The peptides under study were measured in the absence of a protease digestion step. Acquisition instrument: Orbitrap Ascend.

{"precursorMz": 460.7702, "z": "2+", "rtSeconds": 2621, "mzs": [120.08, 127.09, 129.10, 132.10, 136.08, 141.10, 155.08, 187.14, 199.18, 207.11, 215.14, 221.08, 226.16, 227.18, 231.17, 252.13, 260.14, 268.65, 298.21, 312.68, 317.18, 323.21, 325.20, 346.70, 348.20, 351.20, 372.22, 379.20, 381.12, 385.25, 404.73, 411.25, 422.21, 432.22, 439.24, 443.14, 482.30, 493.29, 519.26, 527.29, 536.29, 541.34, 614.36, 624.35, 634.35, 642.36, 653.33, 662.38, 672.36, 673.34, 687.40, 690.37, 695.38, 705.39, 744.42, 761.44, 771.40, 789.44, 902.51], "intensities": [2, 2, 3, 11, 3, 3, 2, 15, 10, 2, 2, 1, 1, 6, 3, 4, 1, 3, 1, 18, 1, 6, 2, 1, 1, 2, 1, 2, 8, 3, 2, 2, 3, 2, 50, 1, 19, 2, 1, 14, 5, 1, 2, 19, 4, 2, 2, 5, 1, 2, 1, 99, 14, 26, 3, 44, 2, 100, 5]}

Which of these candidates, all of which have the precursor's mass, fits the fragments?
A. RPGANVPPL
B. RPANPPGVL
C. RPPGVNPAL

B.

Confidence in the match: 0.99
Assigned peaks:
127.09	int(PG-28)
132.10	y1
155.08	int(PG)
231.17	y2
252.13	int(PPG)
260.14	b5-17^2+
268.65	b5^2+
317.18	b6^2+
325.20	b3
351.20	int(PPGV)
385.25	y4
411.25	a4
422.21	b4-17
439.24	b4
482.30	y5
519.26	b5-17
536.29	b5
662.38	a7
672.36	b7-18
673.34	b7-17
690.37	b7
761.44	a8
789.44	b8